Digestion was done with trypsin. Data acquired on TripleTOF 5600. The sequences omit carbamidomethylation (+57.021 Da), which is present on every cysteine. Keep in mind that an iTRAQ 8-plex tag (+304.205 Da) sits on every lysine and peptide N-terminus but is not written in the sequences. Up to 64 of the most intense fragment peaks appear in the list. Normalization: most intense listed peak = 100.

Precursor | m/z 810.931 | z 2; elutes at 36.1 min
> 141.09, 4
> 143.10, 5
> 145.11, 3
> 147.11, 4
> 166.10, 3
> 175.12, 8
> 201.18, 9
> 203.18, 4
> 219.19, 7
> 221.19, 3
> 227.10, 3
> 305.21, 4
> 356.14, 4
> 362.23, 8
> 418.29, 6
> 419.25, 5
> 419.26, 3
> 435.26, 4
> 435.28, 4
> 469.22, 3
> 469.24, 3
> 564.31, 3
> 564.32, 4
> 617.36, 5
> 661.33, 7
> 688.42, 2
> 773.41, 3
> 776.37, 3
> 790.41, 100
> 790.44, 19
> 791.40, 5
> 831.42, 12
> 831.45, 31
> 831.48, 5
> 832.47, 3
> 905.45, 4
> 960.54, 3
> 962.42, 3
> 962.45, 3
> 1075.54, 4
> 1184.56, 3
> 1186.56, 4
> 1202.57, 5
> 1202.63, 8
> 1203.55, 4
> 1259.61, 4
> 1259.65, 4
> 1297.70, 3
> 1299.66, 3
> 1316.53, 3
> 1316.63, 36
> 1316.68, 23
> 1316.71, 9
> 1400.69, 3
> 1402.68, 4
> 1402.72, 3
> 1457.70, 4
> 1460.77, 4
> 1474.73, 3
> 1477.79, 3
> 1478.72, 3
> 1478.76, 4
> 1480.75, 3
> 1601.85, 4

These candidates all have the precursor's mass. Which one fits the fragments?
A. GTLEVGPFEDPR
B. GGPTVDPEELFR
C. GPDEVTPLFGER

B, that is, GGPTVDPEELFR.

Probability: 0.99
Assigned peaks: y1 (175.12); b1 (362.23); b2 (419.26); y3 (435.28); y4 (564.32); b4 (617.36); y6 (790.41); b6 (831.45); y7 (905.45); y10 (1202.63); y11 (1259.61); b10 (1299.66)